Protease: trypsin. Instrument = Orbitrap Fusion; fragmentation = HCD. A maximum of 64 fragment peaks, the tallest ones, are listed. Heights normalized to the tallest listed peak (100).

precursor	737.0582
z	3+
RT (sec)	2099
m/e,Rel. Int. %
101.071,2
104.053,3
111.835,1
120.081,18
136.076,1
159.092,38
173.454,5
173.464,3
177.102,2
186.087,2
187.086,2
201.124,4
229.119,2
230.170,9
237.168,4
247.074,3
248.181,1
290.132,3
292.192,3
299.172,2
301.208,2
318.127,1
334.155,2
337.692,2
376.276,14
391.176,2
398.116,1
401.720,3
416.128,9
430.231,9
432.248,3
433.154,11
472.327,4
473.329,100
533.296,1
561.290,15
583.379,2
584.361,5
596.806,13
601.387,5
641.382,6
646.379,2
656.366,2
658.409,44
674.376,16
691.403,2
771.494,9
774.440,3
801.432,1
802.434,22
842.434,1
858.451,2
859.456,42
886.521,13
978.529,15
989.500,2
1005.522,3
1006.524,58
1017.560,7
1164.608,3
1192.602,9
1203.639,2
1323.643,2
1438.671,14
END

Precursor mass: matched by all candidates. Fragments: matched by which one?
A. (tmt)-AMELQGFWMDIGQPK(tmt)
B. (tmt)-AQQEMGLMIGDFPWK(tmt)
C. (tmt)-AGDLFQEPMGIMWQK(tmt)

Best fit: A

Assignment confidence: 99%
Peak labels:
ion	m/z
Imm-Q	101.071
Imm-M	104.053
Imm-F	120.081
Imm-W	159.092
internal-QG	186.087
internal-DI-CO	201.124
internal-DI	229.119
cleaved tag	230.170
y2²⁺	237.168
internal-MD	247.074
internal-WM-CO	290.132
internal-LQG	299.172
b1	301.208
internal-WM	318.127
internal-FW	334.155
y1	376.276
internal-GFW	391.176
b2	432.248
internal-WMD	433.154
y2	473.329
a3	533.296
b3	561.290
y3-H2O	583.379
y3-NH3	584.361
y3	601.387
y4-NH3	641.382
a4	646.379
b4-H2O	656.366
y4	658.409
b4	674.376
y5	771.494
a5	774.440
b5	802.434
b6-NH3	842.434
b6	859.456
y6	886.521
a7	978.529
b7-NH3	989.500
b7	1006.524
y7	1017.560
a8	1164.608
b8	1192.602
y8	1203.639
b9	1323.643
b10	1438.671